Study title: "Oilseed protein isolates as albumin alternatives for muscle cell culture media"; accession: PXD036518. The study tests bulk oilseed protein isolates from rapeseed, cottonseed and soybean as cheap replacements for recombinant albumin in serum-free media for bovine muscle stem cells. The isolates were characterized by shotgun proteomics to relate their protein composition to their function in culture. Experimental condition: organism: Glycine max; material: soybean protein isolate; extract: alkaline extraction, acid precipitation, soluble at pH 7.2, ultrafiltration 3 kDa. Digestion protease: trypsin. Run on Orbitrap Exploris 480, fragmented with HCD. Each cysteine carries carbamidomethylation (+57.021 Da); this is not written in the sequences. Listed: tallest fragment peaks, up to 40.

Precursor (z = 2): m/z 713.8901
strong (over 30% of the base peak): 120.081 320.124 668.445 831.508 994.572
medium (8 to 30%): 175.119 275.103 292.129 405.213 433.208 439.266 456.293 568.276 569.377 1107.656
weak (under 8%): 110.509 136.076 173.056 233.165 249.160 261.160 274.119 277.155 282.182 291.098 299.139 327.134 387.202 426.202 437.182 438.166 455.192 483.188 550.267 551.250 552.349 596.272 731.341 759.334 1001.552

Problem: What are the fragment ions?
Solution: 175.119 [y1 +R]; 456.293 [y4 +PAI]; 569.377 [y5 +L]; 668.445 [y6 +V]; 831.508 [y7 +Y]; 994.572 [y8 +Y]; 1107.656 [y9 +I]; 173.056 [b2 +N[Deamidated]G]; 320.124 [b3 +F]; 433.208 [b4 +I]; 596.272 [b5 +Y]; 759.334 [b6 +Y]; 439.266 [y4-NH3]; 552.349 [y5-NH3]; 292.129 [a3]; 405.213 [a4]; 568.276 [a5]; 731.341 [a6]; 233.165 [FI-CO internal]; 249.160 [IY-CO internal]; 261.160 [FI internal]; 277.155 [IY internal]; 282.182 [LPA internal]; 299.139 [YY-CO internal]; 327.134 [YY internal]; 426.202 [YYV internal]; 120.081 [Imm-F]; 136.076 [Imm-Y]

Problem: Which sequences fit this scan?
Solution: N[Deamidated]GFIYYVLPAIR
P(correct): 98%

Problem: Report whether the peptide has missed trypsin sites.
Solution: None present.

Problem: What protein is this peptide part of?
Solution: Uncharacterized protein (LOC100798239, I1KYW3, Glycine max), residues 37 to 48; it is shared, with other genes numbering 1.

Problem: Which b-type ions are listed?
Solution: b2, b3, b4, b5 and b6.